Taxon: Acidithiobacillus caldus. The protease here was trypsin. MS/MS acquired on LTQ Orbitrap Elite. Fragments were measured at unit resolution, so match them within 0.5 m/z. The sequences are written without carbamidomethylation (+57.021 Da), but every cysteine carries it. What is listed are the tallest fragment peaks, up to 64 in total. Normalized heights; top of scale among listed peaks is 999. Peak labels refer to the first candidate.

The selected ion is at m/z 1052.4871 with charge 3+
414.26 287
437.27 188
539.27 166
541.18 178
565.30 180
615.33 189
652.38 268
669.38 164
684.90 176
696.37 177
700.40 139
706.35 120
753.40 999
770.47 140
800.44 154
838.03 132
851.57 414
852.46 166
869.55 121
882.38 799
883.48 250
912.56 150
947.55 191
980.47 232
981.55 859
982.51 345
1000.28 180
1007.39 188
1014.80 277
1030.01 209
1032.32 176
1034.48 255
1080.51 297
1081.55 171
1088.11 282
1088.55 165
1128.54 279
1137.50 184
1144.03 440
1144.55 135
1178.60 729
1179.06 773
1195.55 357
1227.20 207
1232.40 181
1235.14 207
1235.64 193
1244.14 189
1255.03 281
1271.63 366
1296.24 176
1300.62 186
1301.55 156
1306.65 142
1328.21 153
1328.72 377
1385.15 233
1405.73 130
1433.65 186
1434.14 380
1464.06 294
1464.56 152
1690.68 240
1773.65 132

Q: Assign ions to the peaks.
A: 437.27: y3 +FDR, 565.30: y4 +Q, 696.37: y5 +M, 753.40: y6 +G, 882.38: y7 +E, 981.55: y8 +V, 1080.51: y9 +V, 1195.55: y10 +D, 1144.03: y20 2+, 1244.14: y22 2+ +TV, 1300.62: y23 2+ +I, 669.38: b7, 770.47: b8 +T, 869.55: b9 +V, 1271.63: b13, 1328.72: b14 +G, 1088.11: b21 2+, 1137.50: b22 2+ +V, 1296.24: b25 2+ +EGM, 1434.14: b27 2+ +QF, 1235.14: y22-H2O 2+, 539.27: b6-NH3, 652.38: b7-NH3, 1128.54: b22-H2O 2+, 883.48: y7 13C, 982.51: y8 13C, 1081.55: y9 13C

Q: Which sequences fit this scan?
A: VGNEGVITVEEGSGFENELDVVEGMQFDR - 99%